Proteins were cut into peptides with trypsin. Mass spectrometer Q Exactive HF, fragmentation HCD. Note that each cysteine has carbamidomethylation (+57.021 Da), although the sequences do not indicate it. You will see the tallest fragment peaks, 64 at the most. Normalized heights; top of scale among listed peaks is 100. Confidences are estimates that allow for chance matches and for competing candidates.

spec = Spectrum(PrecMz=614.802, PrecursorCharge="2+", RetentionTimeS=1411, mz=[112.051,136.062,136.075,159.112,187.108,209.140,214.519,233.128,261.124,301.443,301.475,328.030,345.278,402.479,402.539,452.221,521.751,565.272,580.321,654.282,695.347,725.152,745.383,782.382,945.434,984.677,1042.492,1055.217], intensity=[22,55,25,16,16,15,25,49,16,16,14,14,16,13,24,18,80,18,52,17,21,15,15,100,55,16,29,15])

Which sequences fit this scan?
VSPYSDYGGRK [confident]

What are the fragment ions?
m/z 580.321: y5
m/z 695.347: y6
m/z 782.382: y7
m/z 945.434: y8
m/z 1042.492: y9
m/z 521.751: y9(2+)
m/z 565.272: y10(2+)
m/z 187.108: b2
m/z 159.112: a2
m/z 233.128: PY-28 internal
m/z 261.124: PY internal
m/z 136.075: imm. Y

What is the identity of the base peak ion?
mz=782.382; ion=y7; description=the last 7 residues (SDYGGRK), charge 1+

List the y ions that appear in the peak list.
y5, y6, y7, y8, y9 and y10.